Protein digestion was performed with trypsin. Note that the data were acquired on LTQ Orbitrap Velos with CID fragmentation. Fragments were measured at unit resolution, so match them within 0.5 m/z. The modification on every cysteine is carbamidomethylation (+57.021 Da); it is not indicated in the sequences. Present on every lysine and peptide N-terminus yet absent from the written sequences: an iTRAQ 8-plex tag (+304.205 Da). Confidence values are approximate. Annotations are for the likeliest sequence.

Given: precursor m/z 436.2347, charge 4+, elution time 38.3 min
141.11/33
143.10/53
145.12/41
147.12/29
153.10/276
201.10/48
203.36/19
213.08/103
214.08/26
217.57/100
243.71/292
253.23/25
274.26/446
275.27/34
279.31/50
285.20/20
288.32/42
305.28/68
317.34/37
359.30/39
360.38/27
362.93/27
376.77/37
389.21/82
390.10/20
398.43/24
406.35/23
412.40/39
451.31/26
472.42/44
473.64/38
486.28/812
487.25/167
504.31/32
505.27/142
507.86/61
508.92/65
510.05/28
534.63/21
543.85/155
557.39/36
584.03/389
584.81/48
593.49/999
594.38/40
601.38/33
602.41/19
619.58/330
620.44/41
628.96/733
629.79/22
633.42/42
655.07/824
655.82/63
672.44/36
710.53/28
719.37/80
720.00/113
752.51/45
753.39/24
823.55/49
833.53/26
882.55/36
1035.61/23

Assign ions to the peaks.
217.57 → b1++
243.71 → y4++
274.26 → y2
389.21 → y3
390.10 → y3 isotope
406.35 → a1
486.28 → y4
505.27 → b2
543.85 → b7++
557.39 → y5
584.03 → y10++
593.49 → b8++
619.58 → y11++
628.96 → b9++
655.07 → y12++
882.55 → y8

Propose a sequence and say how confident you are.
EAAFHPEVAPDVR (almost certain, 99%)

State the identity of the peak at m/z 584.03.
Peak m/z 584.03 -> y10++: the last 10 residues (FHPEVAPDVR), charge 2+.

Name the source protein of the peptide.
Talin 1 (Tln1, G3V852, Rattus norvegicus), residues 2270 to 2282; the same sequence is also encoded elsewhere (other genes: 1).

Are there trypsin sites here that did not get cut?
None.

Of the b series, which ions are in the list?
b1, b2, b7, b8 and b9.